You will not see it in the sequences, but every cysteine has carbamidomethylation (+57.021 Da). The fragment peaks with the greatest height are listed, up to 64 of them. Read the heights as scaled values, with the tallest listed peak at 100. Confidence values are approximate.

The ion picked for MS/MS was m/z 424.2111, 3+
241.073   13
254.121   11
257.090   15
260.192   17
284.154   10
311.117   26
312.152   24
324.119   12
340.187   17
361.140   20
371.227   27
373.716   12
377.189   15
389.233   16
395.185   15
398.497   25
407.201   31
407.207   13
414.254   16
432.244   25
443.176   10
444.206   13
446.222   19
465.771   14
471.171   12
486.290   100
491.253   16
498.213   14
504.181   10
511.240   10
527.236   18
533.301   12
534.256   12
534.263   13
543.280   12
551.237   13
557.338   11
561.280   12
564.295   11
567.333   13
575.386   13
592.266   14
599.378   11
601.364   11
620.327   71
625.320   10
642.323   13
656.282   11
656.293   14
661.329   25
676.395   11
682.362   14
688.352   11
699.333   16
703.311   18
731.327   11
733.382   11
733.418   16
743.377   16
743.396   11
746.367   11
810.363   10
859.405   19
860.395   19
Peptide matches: {"DAKPDEEPEIK": "98%"}
Molecular formula: C54H87N13O22
Protein: Tetrahedral aminopeptidase (NEF87_002436, A0ABY6HRL5)
Location: 177-187
Observed mass: 1269.611 Da
Order not fixed by the main ion series: D1-P4, I10-K11
Annotated peaks: y2 +IK (260.192); y3 +E (389.233); y4 +P (486.290); y7 +DEE (859.405); b5 (527.236); b6 +E (656.293); y3-H2O (371.227); y9-NH3^2 (534.263); b4-NH3 (395.185)

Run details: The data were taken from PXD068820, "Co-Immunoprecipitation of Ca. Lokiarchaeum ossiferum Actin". Origin (species): Candidatus Lokiarchaeum ossiferum. The sample: material: formaldehyde-crosslinked cell lysate; treatment: anti-Lokiactin antibody pull-down; extract: immunoprecipitation, on-bead digest. The proteins underwent trypsin digestion. Instrument for these spectra: timsTOF HT.